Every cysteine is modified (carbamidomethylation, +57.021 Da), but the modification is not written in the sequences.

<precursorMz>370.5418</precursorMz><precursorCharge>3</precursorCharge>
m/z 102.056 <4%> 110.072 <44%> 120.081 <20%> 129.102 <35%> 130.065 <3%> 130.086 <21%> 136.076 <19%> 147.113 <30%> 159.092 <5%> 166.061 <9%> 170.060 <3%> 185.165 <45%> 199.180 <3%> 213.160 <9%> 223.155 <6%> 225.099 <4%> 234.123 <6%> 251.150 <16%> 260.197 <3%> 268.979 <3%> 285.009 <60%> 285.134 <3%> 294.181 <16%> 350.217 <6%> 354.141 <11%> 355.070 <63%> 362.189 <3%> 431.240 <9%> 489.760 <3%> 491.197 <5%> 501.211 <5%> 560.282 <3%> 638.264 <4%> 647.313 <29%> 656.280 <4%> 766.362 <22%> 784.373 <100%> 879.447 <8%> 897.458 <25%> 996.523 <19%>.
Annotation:
147.113	y1+ +K
294.181	y2+ +F
431.240	y3+ +H
560.282	y4+ +E
647.313	y5+ +S
784.373	y6+ +H
897.458	y7+ +L
996.523	y8+ +V
213.160	b2+ +IV
129.102	y1-H2O+
130.086	y1-NH3+
766.362	y6-H2O+
879.447	y7-H2O+
489.760	y8-H2O++
185.165	a2+
223.155	internal LH-CO
225.099	internal HS
251.150	internal LH
285.134	internal HF
350.217	internal VLH
354.141	internal HSE
491.197	internal HSEH
501.211	internal SEHF
102.056	imm E
110.072	imm H
120.081	imm F
Best hit: IVLHSEHFK
Est. probability: 99%
Formula: C52H80N14O13
Calculated monoisotopic mass: 1108.6029 Da
Bonds covered: 8 of 8
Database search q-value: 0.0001
Neutral mass: 1108.604 Da
Stretches of unproven order: none

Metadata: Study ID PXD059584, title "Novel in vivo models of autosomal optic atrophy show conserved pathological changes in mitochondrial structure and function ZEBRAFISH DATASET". In terms of species, the sample is from Danio rerio. Experimental condition: material: larval heads. Cleavage enzyme: trypsin. For these measurements the instrument was Q Exactive. Multiply charged fragments may be listed at their singly charged m/z, since the data were charge-deconvoluted.